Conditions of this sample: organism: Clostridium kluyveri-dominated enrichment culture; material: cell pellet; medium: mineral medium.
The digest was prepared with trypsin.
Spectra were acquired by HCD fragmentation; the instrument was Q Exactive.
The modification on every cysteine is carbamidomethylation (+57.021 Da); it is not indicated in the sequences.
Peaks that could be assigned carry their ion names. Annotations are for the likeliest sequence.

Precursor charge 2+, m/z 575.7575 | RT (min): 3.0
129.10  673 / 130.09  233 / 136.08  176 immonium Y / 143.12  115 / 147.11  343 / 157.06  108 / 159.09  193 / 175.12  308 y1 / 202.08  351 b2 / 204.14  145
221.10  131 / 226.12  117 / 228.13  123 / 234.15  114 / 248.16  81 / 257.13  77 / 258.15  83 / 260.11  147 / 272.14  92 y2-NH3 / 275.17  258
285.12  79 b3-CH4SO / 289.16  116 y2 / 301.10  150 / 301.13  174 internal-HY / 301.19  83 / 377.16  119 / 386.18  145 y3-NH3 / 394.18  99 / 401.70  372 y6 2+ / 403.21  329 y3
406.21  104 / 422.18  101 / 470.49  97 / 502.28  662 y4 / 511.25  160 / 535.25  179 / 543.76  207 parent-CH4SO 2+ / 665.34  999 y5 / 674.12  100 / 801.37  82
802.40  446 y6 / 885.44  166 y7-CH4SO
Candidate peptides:
1. SNM[+15.9949]HYVNNR, probability 99%
Elemental formula: C46H71N17O16S
Matched intensity: 52%
Bonds covered: 7 of 8
Precursor neutral mass: 1149.500 Da